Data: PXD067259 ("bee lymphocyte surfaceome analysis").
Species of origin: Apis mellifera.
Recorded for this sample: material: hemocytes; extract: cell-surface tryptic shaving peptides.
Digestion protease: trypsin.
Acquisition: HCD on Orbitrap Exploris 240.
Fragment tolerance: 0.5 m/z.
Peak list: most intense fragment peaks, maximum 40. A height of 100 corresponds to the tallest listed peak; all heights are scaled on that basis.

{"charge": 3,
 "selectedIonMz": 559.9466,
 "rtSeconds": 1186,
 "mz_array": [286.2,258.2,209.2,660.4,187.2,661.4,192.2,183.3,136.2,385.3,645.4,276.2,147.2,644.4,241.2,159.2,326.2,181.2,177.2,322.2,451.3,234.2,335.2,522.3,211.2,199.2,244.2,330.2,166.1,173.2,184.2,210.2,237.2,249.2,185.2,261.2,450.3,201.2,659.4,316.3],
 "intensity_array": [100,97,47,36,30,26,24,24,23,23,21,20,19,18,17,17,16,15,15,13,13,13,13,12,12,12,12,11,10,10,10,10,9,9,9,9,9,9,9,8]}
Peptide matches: {"AHIAEHMEVPIDTSK": 0.99}
Chemical formula: C72H116N20O24S
Calculated monoisotopic mass: 1676.8192 Da
Precursor error: -0.7 ppm
Cleavages seen: 9 of 14
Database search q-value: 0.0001
Source protein: Multiple coagulation factor deficiency protein 2 homolog (409790, A0A7M7GVH6)
Taxon: Apis mellifera
Residues the ladder does not order: A1-H2, A4-E5, M7-V9, P10-I11
Assigned peaks:
m/z 147.2: y_1 +K
m/z 234.2: y_2 +S
m/z 335.2: y_3 +T
m/z 450.3: y_4 +D
m/z 660.4: y_6 +PI
m/z 209.2: b_2 +AH
m/z 322.2: b_3 +I
m/z 522.3: b_5 +AE
m/z 659.4: b_6 +H
m/z 330.2: b_6^2
m/z 451.3: b_8-H2O^2
m/z 181.2: a_2